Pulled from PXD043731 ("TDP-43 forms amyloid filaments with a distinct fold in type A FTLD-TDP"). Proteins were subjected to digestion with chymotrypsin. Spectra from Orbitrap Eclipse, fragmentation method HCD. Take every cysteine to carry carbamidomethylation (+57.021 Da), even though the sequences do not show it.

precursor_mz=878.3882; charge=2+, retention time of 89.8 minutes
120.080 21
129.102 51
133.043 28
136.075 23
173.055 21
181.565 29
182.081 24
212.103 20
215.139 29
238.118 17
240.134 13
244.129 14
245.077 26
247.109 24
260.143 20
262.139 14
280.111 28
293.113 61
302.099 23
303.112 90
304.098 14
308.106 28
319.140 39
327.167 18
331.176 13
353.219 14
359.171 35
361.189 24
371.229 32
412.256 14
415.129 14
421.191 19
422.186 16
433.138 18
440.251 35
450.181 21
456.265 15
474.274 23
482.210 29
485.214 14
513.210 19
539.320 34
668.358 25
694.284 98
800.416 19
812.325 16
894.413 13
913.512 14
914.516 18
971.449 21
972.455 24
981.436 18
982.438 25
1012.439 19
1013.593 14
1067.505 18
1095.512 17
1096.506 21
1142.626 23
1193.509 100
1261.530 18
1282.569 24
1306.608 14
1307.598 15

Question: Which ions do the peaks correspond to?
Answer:
182.081  y1
319.140  y2
482.210  y3
694.284  y5
894.413  y7
981.436  y8
1193.509  y10
1306.608  y11
303.112  b3
450.181  b4
422.186  a4
421.191  internal-CFL
513.210  internal-PDYH
120.080  imm. F
133.043  imm. C(cam)
136.075  imm. Y

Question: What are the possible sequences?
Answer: {"AACFLPDSSLPDYHY": 0.99}

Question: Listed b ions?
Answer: b3 and b4.

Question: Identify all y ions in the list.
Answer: y1, y2, y3, y5, y7, y8, y10 and y11.

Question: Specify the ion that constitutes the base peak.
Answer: The ion observed at m/z 1193.509 is y10. It represents the last 10 residues (PDSSLPDYHY), charge 1+.